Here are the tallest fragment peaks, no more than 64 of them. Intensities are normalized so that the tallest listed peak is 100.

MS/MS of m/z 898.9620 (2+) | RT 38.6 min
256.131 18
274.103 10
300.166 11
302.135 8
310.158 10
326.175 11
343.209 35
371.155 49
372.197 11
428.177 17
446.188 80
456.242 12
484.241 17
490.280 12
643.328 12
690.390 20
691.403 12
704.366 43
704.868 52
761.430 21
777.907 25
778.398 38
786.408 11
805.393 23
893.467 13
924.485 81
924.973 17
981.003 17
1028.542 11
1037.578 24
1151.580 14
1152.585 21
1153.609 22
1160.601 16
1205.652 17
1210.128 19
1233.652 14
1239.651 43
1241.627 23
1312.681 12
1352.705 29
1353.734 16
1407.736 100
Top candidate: ELFPASDIYASLFPAR (confidence 0.99)
Modified residues: none
Chemical formula: C85H125N19O24
Calculated monoisotopic mass: 1795.9145 Da
Precursor mass error: -2.8 ppm
Intensity explained: 55%
Backbone bonds with an ion: 10 of 15
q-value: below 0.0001
Observed mass: 1795.909 Da
Residues whose order the peaks leave open: E1-L2, P4-A5, S11-L12, P14-R16
Ion assignments:
y(3)	343.21
y(4)	490.28
y(6)	690.39
y(7)	761.43
y(8)	924.49
y(9)	1037.58
y(10)	1152.59
y(11)	1239.65
y(13)	1407.74
y(13)^2	704.37
y(14)^2	777.91
b(3)-H2O	372.20
internal PAS	256.13
internal ASD	274.10
internal PASD	371.16
internal PASDI	484.24
y(13)^2 isotope	704.87

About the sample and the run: The sample was taken from Myxococcus xanthus. Recorded for this sample: material: cells; treatment: biotin 100 µM and cephalexin 35 µg/ml; time: 4 h; medium: 1% CTT liquid medium; extract: streptavidin enrichment of biotinylated proteins, on-bead tryptic digest. The digestion used trypsin. Instrument and fragmentation method: Orbitrap Exploris 480, HCD.